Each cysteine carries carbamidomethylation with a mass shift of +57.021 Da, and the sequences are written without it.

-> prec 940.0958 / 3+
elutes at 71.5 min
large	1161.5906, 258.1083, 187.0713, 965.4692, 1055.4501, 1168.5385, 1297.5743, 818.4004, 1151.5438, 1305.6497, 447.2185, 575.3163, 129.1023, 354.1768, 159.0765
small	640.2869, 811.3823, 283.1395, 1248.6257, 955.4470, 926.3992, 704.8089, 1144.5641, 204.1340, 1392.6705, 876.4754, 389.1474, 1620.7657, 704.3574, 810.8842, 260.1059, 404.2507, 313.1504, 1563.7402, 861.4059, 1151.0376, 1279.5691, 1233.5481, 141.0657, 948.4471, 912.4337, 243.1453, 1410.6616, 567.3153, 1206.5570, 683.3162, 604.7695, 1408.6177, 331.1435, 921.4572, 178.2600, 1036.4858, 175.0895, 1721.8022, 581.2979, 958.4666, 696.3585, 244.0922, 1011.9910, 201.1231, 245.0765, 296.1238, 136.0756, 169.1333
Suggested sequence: APGQPGHYIDQDELEIDEDEYKEK
Certainty: very high, 99%
Monoisotopic mass: 2817.2617 Da
Mass error: +1.4 ppm
Cleavages seen: 12 of 23
Observed mass: 2817.266 Da
What each peak is:
y1-18	129.10
imm(Y)	136.08
int PGQ	283.14
b4	354.18
y3	404.25
y4	567.32
b12^2+	640.29
int PGHYID	683.32
y5	696.36
b13^2+	704.81
y6	811.38
b9	921.46
b10	1036.49
y8	1055.45
y9	1168.54
b12	1279.57
y10	1297.57
b13	1408.62
y11	1410.66

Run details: Sample from Saccharomyces cerevisiae. Recorded for this sample: material: recombinant full-length Sgo1 with condensin holo-complex; treatment: BS3 crosslinking; extract: gel band, GluC then trypsin digest. The digesting enzyme was trypsin. Which instrument? Orbitrap Fusion Lumos.